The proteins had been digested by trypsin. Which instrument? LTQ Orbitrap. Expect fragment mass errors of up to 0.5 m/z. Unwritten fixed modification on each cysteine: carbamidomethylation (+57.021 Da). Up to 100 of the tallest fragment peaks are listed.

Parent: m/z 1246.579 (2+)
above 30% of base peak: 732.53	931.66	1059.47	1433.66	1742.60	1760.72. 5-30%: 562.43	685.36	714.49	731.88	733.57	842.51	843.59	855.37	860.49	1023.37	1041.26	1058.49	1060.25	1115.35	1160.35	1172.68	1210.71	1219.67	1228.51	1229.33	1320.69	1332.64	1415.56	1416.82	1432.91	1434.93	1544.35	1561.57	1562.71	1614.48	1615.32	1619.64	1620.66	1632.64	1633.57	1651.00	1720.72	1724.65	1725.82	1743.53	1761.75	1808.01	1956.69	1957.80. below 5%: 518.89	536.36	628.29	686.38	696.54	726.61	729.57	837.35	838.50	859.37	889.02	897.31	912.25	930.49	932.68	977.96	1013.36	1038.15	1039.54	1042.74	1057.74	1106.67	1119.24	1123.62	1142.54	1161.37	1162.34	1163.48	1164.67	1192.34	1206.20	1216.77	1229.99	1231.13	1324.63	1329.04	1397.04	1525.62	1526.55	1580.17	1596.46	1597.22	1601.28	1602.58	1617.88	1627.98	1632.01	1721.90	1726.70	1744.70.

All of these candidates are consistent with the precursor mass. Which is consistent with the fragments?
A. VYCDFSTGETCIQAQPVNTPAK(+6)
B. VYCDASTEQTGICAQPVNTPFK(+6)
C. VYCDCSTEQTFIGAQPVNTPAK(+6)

Option: A; peptide: VYCDFSTGETCIQAQPVNTPAK(+6).

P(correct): 0.99
Peak annotations:
| m/z | ion |
|---|---|
| 536.36 | y5 |
| 732.53 | y7 |
| 860.49 | y8 |
| 931.66 | y9 |
| 1172.68 | y11 |
| 1332.64 | y12 |
| 1433.66 | y13 |
| 1619.64 | y15 |
| 1720.72 | y16 |
| 1808.01 | y17 |
| 1115.35 | y20^2 |
| 685.36 | b5 |
| 930.49 | b8 |
| 1160.35 | b10 |
| 1561.57 | b13 |
| 1632.64 | b14 |
| 1760.72 | b15 |
| 1956.69 | b17 |
| 714.49 | y7-H2O |
| 842.51 | y8-H2O |
| 843.59 | y8-NH3 |
| 855.37 | b7-H2O |
| 912.25 | b8-H2O |
| 1041.26 | b9-H2O |
| 1142.54 | b10-H2O |
| 1415.56 | b12-H2O |
| 1614.48 | b14-H2O |
| 1742.60 | b15-H2O |
| 1059.47 | b9 or y10 |
| 686.38 | b5 13C |
| 733.57 | y7 13C |
| 932.68 | y9 13C |
| 1161.37 | b10 13C |
| 1615.32 | b14-H2O 13C |
| 1620.66 | y15 13C |
| 1633.57 | b14 13C |
| 1721.90 | y16 13C |
| 1743.53 | b15-H2O 13C |
| 1761.75 | b15 13C |
| 1957.80 | b17 13C |